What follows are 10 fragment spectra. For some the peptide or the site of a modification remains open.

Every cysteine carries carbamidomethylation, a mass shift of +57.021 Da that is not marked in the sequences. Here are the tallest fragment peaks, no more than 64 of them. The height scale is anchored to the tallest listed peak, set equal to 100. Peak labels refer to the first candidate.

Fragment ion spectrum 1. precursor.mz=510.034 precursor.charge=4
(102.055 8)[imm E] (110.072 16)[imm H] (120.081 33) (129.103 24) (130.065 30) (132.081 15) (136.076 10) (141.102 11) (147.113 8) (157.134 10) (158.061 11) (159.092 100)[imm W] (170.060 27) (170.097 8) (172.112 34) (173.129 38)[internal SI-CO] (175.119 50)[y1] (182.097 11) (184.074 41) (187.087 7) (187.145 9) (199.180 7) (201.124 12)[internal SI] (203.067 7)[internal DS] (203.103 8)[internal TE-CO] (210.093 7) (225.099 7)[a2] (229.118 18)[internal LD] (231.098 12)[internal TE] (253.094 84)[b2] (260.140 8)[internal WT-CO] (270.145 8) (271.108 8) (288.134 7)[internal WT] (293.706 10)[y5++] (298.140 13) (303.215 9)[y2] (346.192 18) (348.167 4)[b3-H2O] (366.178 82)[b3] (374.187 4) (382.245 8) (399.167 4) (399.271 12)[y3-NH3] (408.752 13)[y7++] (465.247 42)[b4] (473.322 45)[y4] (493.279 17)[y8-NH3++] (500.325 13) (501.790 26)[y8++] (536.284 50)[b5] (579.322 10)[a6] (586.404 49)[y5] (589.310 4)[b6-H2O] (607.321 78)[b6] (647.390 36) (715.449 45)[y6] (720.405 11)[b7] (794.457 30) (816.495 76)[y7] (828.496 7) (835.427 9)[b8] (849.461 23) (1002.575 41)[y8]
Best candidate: DHLVAALDSIWTELGIKR
Estimated probability: 99%

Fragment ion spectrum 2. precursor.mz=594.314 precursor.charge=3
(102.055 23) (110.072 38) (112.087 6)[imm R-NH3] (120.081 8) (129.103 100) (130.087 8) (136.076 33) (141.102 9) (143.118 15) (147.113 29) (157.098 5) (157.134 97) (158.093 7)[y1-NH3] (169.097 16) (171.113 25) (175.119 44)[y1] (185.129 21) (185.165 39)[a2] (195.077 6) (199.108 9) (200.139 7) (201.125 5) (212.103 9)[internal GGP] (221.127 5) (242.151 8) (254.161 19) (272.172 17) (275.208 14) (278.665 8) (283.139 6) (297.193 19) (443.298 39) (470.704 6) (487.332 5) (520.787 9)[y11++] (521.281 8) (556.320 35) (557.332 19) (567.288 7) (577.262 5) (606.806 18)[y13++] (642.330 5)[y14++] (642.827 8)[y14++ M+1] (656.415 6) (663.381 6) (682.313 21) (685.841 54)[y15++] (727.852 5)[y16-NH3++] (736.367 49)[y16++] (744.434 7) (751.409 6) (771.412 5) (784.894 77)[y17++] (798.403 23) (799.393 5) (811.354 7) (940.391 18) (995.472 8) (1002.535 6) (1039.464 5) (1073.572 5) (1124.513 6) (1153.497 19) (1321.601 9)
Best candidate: IVPTSAGDRGGPPSVGASR
Estimated probability: 90%
Other possibilities: ALPRPTDDEEVNPAKK via the M+1 peak (5%)

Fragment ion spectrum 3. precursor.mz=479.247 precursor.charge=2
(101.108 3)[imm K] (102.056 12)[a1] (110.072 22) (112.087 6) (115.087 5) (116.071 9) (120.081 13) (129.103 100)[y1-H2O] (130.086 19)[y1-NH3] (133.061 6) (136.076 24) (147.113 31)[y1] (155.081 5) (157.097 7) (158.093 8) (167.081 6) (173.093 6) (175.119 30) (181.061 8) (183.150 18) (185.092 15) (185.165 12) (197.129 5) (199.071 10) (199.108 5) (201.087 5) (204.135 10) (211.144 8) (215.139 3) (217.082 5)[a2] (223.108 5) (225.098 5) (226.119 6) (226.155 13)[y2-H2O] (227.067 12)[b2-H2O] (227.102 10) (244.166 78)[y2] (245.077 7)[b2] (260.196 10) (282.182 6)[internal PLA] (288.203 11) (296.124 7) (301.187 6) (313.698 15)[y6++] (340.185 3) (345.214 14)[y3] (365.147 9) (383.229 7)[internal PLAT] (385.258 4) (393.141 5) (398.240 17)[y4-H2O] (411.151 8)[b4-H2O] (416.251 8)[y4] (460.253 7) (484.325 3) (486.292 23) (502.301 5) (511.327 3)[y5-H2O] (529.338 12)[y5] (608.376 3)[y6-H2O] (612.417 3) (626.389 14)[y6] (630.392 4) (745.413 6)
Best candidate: EDSPLATPK
Estimated probability: 99%

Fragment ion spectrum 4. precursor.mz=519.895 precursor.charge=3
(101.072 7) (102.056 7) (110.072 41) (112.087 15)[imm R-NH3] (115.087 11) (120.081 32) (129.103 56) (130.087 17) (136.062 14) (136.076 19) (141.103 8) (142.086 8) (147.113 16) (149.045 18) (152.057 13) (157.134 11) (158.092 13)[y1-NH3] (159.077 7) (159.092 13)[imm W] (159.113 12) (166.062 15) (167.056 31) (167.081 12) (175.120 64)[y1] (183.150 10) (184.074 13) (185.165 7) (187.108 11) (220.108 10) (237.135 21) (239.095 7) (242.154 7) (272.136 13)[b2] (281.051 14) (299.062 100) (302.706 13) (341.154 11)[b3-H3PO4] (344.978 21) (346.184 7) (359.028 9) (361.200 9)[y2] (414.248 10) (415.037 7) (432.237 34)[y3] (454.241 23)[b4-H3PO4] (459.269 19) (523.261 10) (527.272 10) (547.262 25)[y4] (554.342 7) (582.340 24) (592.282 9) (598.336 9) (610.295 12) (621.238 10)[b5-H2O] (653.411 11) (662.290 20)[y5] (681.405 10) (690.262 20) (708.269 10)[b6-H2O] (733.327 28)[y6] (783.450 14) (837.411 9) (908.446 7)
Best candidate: RDS[+79.9663]LSSVADDAWR
Estimated probability: 95%

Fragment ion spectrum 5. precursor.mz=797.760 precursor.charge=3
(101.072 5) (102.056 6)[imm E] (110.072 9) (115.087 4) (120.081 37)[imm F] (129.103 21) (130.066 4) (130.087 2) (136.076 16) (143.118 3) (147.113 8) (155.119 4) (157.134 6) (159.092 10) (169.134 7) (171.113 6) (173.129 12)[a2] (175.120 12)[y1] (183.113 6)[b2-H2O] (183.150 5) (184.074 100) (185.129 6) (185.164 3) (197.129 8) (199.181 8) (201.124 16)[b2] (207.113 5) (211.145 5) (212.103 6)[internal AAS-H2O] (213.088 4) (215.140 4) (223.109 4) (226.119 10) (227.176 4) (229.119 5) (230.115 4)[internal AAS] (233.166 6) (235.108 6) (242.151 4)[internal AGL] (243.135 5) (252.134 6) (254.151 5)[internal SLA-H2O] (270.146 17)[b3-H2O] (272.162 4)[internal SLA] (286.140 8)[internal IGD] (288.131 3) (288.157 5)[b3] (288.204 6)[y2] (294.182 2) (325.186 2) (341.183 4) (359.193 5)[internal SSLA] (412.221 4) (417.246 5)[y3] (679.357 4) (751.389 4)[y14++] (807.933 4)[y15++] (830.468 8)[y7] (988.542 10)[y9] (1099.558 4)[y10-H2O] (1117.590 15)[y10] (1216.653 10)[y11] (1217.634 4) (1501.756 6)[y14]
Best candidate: ISSLAASFIGDLVESAGLKDELR
Estimated probability: 95%

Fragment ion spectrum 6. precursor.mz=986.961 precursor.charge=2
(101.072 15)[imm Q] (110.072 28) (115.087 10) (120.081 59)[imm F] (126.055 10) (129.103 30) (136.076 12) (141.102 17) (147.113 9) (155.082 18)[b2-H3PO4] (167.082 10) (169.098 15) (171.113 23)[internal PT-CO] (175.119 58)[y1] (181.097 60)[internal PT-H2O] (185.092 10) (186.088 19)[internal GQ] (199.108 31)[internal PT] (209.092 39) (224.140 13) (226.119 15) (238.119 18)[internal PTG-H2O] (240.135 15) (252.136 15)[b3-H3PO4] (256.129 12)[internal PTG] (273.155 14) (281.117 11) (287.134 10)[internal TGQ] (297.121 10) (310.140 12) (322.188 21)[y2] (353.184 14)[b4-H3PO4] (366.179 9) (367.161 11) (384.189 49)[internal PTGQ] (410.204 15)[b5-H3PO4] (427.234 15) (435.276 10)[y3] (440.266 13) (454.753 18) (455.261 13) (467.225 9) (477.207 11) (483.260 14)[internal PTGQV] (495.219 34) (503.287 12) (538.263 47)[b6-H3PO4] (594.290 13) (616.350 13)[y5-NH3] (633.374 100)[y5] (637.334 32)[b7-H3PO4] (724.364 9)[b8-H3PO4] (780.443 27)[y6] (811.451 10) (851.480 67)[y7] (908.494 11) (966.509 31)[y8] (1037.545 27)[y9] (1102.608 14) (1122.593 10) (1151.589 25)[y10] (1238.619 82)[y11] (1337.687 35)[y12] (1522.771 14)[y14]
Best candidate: AT[+79.9663]PTGQVSNADAFPTLFR
Estimated probability: 90%
Other possibilities: ATPT[+79.9663]GQVSNADAFPTLFR (10%)

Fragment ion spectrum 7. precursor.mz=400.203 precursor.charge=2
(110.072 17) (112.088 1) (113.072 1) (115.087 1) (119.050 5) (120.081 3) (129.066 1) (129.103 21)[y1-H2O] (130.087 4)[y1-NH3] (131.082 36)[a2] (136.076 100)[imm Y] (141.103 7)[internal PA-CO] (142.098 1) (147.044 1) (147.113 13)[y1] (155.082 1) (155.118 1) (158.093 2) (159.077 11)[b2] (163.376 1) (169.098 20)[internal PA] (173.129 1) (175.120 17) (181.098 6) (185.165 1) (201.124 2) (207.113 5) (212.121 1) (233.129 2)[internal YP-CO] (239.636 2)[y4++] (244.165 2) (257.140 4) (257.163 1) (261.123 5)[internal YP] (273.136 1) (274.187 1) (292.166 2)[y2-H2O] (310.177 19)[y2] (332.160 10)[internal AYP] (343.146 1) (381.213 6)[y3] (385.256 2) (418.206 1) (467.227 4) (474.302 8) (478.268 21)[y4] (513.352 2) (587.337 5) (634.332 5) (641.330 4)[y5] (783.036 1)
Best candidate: SAYPAYK
Estimated probability: 99%

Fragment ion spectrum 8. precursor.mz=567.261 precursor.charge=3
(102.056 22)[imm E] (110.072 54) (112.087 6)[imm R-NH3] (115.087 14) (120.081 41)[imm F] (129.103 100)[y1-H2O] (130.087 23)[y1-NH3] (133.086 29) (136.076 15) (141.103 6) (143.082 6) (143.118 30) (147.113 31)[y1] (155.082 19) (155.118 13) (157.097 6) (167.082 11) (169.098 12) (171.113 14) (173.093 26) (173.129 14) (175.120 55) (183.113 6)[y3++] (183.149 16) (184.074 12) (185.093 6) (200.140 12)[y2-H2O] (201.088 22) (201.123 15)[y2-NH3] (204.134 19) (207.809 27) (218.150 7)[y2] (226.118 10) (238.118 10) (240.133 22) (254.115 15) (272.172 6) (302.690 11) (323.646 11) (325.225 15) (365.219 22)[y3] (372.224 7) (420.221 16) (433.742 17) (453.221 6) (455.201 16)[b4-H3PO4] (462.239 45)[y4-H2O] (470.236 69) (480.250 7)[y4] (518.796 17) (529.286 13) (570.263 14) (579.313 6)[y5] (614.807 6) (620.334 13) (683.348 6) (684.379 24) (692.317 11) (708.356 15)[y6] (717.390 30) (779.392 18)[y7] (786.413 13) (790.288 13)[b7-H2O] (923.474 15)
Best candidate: DNRS[+79.9663]PASLAEVDFAK
Estimated probability: 80%
Other possibilities: DNRSPAS[+79.9663]LAEVDFAK (15%)

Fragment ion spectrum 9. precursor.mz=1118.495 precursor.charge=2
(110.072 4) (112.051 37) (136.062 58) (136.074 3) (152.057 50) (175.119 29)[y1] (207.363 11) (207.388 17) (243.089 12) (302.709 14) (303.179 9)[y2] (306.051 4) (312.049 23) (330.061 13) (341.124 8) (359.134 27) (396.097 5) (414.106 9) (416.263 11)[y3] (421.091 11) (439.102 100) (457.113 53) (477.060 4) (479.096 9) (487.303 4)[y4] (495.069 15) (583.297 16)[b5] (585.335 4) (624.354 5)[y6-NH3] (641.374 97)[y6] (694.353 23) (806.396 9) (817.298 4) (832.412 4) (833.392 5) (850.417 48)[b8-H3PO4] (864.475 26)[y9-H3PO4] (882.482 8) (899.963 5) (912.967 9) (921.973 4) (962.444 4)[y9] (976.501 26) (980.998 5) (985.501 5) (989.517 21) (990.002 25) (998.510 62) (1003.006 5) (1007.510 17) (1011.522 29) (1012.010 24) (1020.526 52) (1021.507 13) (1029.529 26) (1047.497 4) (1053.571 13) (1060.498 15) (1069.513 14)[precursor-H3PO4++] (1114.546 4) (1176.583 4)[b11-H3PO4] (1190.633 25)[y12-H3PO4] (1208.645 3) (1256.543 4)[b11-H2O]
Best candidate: TPNNRPTS[+79.9663]PQTPGS[+79.9663]PGALQR
Estimated probability: 65%
Other possibilities: T[+79.9663]PNNRPTSPQTPGS[+79.9663]PGALQR (10%); TPNNRPT[+79.9663]SPQTPGS[+79.9663]PGALQR (10%); something unlisted (15%)

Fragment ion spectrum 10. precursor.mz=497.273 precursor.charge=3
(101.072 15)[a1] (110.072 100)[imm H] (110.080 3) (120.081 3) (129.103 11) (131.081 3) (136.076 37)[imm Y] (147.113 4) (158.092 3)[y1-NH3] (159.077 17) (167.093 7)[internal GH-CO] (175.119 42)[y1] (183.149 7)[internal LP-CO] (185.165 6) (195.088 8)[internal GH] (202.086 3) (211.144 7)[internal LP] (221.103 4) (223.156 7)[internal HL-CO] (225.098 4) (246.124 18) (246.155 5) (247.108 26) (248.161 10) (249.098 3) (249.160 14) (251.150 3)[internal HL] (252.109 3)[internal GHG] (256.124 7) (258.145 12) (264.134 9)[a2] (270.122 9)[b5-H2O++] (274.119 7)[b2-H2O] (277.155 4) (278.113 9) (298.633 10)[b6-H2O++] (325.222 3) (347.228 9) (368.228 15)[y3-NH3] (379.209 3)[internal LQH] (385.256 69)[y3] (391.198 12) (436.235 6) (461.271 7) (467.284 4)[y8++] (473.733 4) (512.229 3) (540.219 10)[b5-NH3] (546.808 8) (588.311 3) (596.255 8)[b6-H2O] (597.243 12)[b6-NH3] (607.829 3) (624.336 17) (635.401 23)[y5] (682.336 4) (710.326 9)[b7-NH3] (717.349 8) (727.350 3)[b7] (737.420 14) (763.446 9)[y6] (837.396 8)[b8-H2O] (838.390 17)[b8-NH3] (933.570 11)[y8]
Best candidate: QYAGHGLQHLPLR
Estimated probability: 90%

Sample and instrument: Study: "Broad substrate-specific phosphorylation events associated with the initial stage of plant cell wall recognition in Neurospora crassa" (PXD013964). The sample analysed here came from Neurospora crassa. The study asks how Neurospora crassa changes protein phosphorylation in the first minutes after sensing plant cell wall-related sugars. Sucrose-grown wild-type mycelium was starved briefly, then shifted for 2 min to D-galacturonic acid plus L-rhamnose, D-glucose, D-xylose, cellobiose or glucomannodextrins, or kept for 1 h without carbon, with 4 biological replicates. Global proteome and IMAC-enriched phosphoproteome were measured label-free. Proteolytic enzyme: trypsin. Instrument of acquisition: Q Exactive.